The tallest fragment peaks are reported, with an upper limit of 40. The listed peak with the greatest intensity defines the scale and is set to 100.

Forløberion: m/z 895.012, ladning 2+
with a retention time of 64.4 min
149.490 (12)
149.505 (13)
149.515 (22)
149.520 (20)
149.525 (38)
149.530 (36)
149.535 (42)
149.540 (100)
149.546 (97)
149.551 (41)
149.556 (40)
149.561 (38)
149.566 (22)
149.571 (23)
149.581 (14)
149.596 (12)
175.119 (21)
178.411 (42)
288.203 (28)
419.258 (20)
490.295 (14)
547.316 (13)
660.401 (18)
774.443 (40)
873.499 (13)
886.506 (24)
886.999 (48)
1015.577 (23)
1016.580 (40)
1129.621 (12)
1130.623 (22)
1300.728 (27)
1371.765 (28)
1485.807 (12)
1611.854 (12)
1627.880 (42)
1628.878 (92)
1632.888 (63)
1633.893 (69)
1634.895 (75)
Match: [+304.2071]-NAGLNPISTVTELR
Probability: 0.99
Also possible: none found
Modified residues: a TMTpro tag on the N-terminus; Molecular formula: C71[13C]7H134N20[15N]2O25; Calculated monoisotopic mass: 1788.0066 Da; Matched intensity: 16%; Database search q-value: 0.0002; Protein: T-complex protein 1 subunit delta (CCT4, P50991); Position in protein: 468-481; Species: Homo sapiens; Neutral mass: 1788.009 Da; Specificity: one end was not made by the enzyme; Order not fixed by the main ion series: P6-E12
Fragment ions:
* 774.44 = b(5)
* 288.20 = y(2)
* 886.51 = precursor-NH3++
* 1015.58 = y(9)
* 175.12 = y(1)
* 419.26 = b(1)
* 660.40 = b(4)
* 490.30 = b(2)
* 547.32 = b(3)
* 1129.62 = y(10)

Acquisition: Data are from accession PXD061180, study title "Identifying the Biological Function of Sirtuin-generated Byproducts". Derived from Homo sapiens. Proteins were subjected to digestion with trypsin. MS2 spectra: HCD, acquired on Orbitrap Fusion Lumos.